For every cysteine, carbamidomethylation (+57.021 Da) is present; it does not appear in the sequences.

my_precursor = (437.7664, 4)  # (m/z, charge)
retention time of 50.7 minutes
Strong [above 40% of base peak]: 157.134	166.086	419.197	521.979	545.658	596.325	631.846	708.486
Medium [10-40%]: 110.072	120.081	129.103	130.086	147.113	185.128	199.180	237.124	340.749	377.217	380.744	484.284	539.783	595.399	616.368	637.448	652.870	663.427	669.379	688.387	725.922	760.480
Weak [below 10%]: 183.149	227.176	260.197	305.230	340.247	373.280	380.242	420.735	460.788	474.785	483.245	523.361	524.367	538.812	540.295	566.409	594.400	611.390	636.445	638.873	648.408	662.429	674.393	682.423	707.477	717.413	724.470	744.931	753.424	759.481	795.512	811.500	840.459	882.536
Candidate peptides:
1. LALIDRLISHGADILK	0.99
Chemical formula: C79H138N22O22; Calculated mass: 1747.0356 Da; Matched intensity: 48%; Bond coverage: 12 of 15; Observed mass: 1747.036 Da; Residues whose order the peaks leave open: D5-R6, G11-D13
Peak assignments:
y1	147.113
y2	260.197
y3	373.280
y6	616.368
y7	753.424
y7++	377.217
y8	840.459
y8++	420.735
y12++	669.379
y13++	725.922
y13+++	484.284
y14+++	521.979
y15+++	545.658
b2	185.128
b6	682.423
b7	795.512
b13++	688.387
b14++	744.931
y1-H2O	129.103
y1-NH3	130.086
y13-NH3++	717.413
a2	157.134
int LI-CO	199.180
int LI	227.176
immonium H	110.072

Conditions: Note that fragmentation was by HCD. The sample consists of synthetic peptides.